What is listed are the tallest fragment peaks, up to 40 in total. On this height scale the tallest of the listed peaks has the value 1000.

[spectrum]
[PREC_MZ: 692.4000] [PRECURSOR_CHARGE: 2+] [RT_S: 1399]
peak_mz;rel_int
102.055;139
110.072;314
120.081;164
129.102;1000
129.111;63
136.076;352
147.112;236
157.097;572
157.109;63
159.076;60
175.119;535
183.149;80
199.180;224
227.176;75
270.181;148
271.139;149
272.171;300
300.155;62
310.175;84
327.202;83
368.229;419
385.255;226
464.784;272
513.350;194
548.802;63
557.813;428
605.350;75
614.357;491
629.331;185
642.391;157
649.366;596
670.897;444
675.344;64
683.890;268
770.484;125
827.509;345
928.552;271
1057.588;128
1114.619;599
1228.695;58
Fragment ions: [(175.119, "y1+"), (272.171, "y2+"), (385.255, "y3+"), (513.350, "y4+"), (642.391, "y5+"), (770.484, "y6+"), (827.509, "y7+"), (928.552, "y8+"), (464.784, "y8++"), (1114.619, "y10+"), (557.813, "y10++"), (614.357, "y11++"), (157.097, "b1+"), (270.181, "b2+"), (327.202, "b3+"), (605.350, "b11++"), (157.109, "y1-H2O+"), (368.229, "y3-NH3+"), (129.102, "a1+"), (683.890, "precursor-NH3++"), (159.076, "int. TG"), (300.155, "int. LGE"), (102.055, "immonium E")]
Peptide: [Carbamyl]-LLGETGKEKLPR
Estimated confidence: confident, 99%
Elemental formula: C60H106N18O19
Monoisotopic mass: 1382.7882 Da
Cleavages seen: 11 of 11
Source protein: Small ribosomal subunit protein uS17 (RPS11, P62280)
Protein positions: 24-35
Measured neutral mass: 1382.785 Da
Order not shown by the fragments: none

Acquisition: The origin of the sample is Homo sapiens. Fragmented using HCD.